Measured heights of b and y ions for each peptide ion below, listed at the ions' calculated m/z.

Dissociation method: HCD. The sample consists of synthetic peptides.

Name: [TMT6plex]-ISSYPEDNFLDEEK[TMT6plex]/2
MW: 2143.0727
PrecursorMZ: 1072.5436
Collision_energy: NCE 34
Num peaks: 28
343.254 779 b1
376.276 609 y1
430.286 440 b2
505.318 390 y2
517.318 789 b3
634.361 949 y3
680.382 999 b4
732.856 70 y10++
749.388 320 y4
777.434 20 b5
814.388 30 y11++
862.472 180 y5
906.477 110 b6
1009.540 110 y6
1021.504 509 b7
1123.583 509 y7
1135.547 90 b8
1238.610 130 y8
1282.615 70 b9
1367.653 50 y9
1395.699 60 b10
1464.706 539 y10
1510.726 170 b11
1627.769 50 y11
1639.769 30 b12
1714.801 40 y12
1768.812 30 b13
1801.833 100 y13

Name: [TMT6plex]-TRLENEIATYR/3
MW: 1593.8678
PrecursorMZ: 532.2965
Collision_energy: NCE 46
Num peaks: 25
175.119 959 y1
244.163 180 b2++
300.705 10 b3++
331.218 120 b1
338.182 160 y2
365.226 180 b4++
422.248 170 b5++
439.230 180 y3
486.769 999 b6++
510.267 599 y4
543.311 280 b7++
578.830 140 b8++
600.403 20 b3
623.351 280 y5
629.354 30 b9++
632.836 10 y10++
710.885 20 b10++
729.446 50 b4
752.394 100 y6
843.489 50 b5
866.437 140 y7
972.531 180 b6
995.479 100 y8
1108.563 70 y9
1156.652 10 b8

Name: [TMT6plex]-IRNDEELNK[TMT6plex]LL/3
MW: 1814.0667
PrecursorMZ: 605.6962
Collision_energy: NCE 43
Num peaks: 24
132.102 40 y1
245.186 50 y2
250.181 90 b2++
307.203 90 b3++
343.254 160 b1
364.716 999 b4++
429.238 240 b5++
493.759 400 b6++
499.355 50 b2
550.301 120 b7++
602.444 180 y3
607.322 270 b8++
613.398 40 b3
716.487 260 y4
728.425 190 b4
736.917 10 y10++
785.951 20 b9++
829.571 50 y5
857.468 60 b5
986.510 140 b6
1087.656 60 y7
1099.594 50 b7
1213.637 130 b8
1316.726 20 y9

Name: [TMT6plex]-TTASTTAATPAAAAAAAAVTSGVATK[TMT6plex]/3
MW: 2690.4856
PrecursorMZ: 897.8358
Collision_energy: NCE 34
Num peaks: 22
331.218 37 b1
376.276 333 y1
477.323 580 y2
503.303 37 b3
548.361 691 y3
647.429 321 y4
691.382 37 b5
704.450 851 y5
791.482 530 y6
863.467 136 b7
892.530 789 y7
934.504 395 b8
991.599 382 y8
1035.552 999 b9
1062.636 234 y9
1133.673 185 y10
1203.642 86 b11
1204.710 111 y11
1274.679 49 b12
1345.716 62 b13
1346.784 37 y13
1416.753 37 b14

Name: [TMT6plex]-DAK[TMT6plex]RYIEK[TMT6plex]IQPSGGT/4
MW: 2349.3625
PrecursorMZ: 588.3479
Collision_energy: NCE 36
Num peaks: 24
120.066 410 y1
177.087 150 y2
234.108 10 y3
310.536 70 b4+++
321.140 50 y4
345.197 160 b1
364.890 20 b5+++
387.250 30 b3++
418.193 400 y5
445.599 70 b7+++
465.300 40 b4++
546.252 20 y6
564.685 110 b8+++
602.380 280 b9+++
645.066 999 b10+++
667.895 30 b7++
669.398 100 y14+++
677.417 40 b11+++
706.428 210 b12+++
725.435 280 b13+++
744.442 270 b14+++
903.066 20 b9++
967.096 20 b10++
1016.594 20 y8

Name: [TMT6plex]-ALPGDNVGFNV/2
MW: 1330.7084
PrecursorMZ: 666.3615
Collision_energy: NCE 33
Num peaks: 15
118.086 20 y1
232.129 410 y2
301.207 130 b1
379.198 40 y3
414.291 699 b2
436.219 20 y4
511.344 20 b3
568.366 80 b4
683.393 380 b5
797.435 999 b6
896.504 330 b7
918.432 10 y9
953.525 529 b8
1100.594 170 b9
1214.637 20 b10

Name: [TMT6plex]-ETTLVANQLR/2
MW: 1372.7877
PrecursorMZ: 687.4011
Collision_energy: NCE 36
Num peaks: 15
175.119 999 y1
288.203 121 y2
359.213 454 b1
460.260 91 b2
561.308 182 b3
601.342 151 y5
674.392 424 b4
700.410 121 y6
773.461 394 b5
813.494 91 y7
844.498 212 b6
914.542 91 y8
958.541 121 b7
1015.589 363 y9
1086.599 91 b8

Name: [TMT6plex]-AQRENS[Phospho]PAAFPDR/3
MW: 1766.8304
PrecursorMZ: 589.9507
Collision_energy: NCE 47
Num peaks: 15
175.119 999 y1
290.146 40 y2
293.187 230 b3++
301.207 200 b1
357.708 140 b4++
387.199 290 y3
414.730 110 b5++
429.266 190 b2
534.267 110 y4
582.274 20 b8++
585.367 20 b3
605.304 140 y5
676.341 130 y6
714.410 30 b4
773.394 260 y7

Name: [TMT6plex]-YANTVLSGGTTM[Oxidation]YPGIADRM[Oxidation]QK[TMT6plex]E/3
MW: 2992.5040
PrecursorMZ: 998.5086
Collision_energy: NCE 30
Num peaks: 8
393.234 400 b1
464.271 400 b2
468.760 999 y5++
578.314 200 b3
679.361 400 b4
695.372 400 y10++
778.430 400 b5
891.514 400 b6

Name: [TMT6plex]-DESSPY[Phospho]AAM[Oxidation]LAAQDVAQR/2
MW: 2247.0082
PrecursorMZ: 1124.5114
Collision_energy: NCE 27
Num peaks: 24
175.119 230 y1
303.178 60 y2
345.197 350 b1
374.215 160 y3
473.283 400 y4
474.240 260 b2
561.272 270 b3
588.310 110 y5
648.304 999 b4
716.369 90 y6
787.406 180 y7
858.443 120 y8
971.527 50 y9
988.386 60 b6
1059.423 110 b7
1118.562 80 y10
1130.460 80 b8
1277.496 70 b9
1390.580 80 b10
1461.617 80 b11
1532.654 70 b12
1600.719 340 y14
1687.751 80 y15
1775.740 130 b14

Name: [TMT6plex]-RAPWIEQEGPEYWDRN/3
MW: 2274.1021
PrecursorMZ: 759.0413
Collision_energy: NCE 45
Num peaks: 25
133.061 140 y1
193.639 450 b1++
277.684 230 b3++
289.162 999 y2
370.724 669 b4++
386.271 709 b1
404.189 170 y3
427.266 290 b5++
457.308 230 b2
491.787 480 b6++
554.361 140 b3
555.817 170 b7++
590.268 240 y4
620.338 70 b8++
648.849 140 b9++
740.440 400 b4
753.331 260 y5
761.896 30 b11++
853.525 100 b5
882.374 70 y6
979.427 70 y7
982.567 150 b6
1036.448 140 y8
1110.626 30 b7
1165.491 30 y9

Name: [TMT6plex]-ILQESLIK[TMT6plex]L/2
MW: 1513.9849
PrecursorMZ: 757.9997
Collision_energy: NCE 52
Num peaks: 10
343.254 999 b1
456.338 400 b2
489.360 200 y2
584.397 230 b3
602.444 70 y3
713.440 200 b4
715.528 10 y4
800.472 140 b5
802.560 10 y5
913.556 20 b6

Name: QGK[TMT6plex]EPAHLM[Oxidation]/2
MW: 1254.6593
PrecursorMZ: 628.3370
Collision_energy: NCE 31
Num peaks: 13
166.053 125 y1
279.137 363 y2
416.196 375 y3
420.742 23 b6++
487.233 23 y4
489.272 829 b7++
543.345 45 b3
545.814 999 b8++
564.308 148 y8++
584.286 250 y5
672.388 261 b4
840.478 238 b6
977.537 79 b7